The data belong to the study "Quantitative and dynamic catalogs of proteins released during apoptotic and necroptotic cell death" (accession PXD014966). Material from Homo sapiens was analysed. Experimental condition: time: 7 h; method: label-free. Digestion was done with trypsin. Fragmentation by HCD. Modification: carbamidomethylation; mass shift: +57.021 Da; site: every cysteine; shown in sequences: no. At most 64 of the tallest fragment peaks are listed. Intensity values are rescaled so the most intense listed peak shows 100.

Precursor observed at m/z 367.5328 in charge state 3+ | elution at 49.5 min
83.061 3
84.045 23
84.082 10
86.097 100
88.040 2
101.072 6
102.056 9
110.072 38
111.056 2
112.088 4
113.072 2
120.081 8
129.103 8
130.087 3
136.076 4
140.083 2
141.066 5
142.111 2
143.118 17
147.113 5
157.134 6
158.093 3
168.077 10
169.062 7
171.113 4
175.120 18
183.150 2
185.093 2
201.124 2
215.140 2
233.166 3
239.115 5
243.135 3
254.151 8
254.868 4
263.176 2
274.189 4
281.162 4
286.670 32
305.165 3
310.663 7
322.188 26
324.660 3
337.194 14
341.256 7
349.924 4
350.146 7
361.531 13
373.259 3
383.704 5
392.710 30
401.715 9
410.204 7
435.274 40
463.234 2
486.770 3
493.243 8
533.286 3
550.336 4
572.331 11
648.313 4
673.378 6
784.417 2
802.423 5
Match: QGIETHLFR
Probability correct: 0.99
PTMs: none | Molecular formula: C49H77N15O14 | Mass error: -0.8 ppm | Share of listed intensity explained: 78% | Source protein: Beta-1-syntrophin (SNTB1, Q13884) | Precursor neutral mass: 1099.577 Da
Annotated peaks:
83.061 3 unassigned
84.045 23 Imm-E-H2O
84.082 10 unassigned
86.097 100 Imm-L/I
88.040 2 unassigned
101.072 6 a1
102.056 9 Imm-E
110.072 38 Imm-H
111.056 2 unassigned
112.088 4 Imm-R-NH3
113.072 2 unassigned
120.081 8 Imm-F
129.103 8 unassigned
130.087 3 unassigned
136.076 4 unassigned
140.083 2 unassigned
141.066 5 unassigned
142.111 2 unassigned
143.118 17 internal GI-CO
147.113 5 unassigned
157.134 6 unassigned
158.093 3 a2
168.077 10 b2-H2O
169.062 7 b2-NH3
171.113 4 internal GI
175.120 18 y1
183.150 2 unassigned
185.093 2 unassigned
201.124 2 unassigned
215.140 2 internal IE-CO
233.166 3 unassigned
239.115 5 internal TH
243.135 3 internal IE
254.151 8 unassigned
254.868 4 unassigned
263.176 2 unassigned
274.189 4 unassigned
281.162 4 b3-H2O
286.670 32 y4^2
305.165 3 y2-NH3
310.663 7 unassigned
322.188 26 y2
324.660 3 b6-H2O^2
337.194 14 y5^2
341.256 7 unassigned
349.924 4 unassigned
350.146 7 unassigned
361.531 13 p-H2O^3
373.259 3 unassigned
383.704 5 unassigned
392.710 30 y6-H2O^2
401.715 9 y6^2
410.204 7 b4-H2O
435.274 40 y3
463.234 2 unassigned
486.770 3 y8^2
493.243 8 unassigned
533.286 3 unassigned
550.336 4 unassigned
572.331 11 y4
648.313 4 b6-H2O
673.378 6 y5
784.417 2 y6-H2O
802.423 5 y6